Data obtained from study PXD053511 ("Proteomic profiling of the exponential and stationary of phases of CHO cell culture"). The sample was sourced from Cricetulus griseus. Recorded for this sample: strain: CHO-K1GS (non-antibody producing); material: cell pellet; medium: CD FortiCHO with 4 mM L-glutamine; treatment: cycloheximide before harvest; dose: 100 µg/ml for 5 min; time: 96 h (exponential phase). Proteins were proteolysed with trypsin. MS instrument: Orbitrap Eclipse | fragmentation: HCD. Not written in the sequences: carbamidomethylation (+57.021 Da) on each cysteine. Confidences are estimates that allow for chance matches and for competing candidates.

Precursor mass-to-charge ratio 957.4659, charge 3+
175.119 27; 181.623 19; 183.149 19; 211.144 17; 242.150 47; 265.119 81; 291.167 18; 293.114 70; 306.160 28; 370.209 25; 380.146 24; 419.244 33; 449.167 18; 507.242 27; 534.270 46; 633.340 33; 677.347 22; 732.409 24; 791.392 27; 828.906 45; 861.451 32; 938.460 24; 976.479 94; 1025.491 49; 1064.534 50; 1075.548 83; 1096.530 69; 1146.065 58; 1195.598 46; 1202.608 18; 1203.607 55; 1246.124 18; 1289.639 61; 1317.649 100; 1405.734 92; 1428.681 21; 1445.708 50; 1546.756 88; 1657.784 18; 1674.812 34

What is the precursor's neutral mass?
2869.376 Da, where the mass equals 3 times (m/z − 1.00728).

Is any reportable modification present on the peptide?
No, none to report.

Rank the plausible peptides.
{"YESSLYSQEYSKPIVASFNGLSEGSK": 0.99}

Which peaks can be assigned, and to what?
{"PI-CO internal": 183.149, "PI internal": 211.144, "a2": 265.119, "y3": 291.167, "b2": 293.114, "b3": 380.146, "b4-H2O": 449.167, "y5": 507.242, "y7": 677.347, "y8": 791.392, "y9": 938.460, "y10": 1025.491, "y20^2": 1064.534, "y11": 1096.530, "y21^2": 1146.065, "y12": 1195.598, "y22^2": 1202.608, "y23^2": 1246.124, "y24^2": 1289.639, "y14": 1405.734, "b14-H2O": 1657.784}

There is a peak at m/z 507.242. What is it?
The peak at m/z 507.242 belongs to y5, i.e. the last 5 residues (SEGSK), charge 1+.

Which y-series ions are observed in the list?
y3, y5, y7, y8, y9, y10, y11, y12, y14, y20, y21, y22, y23 and y24.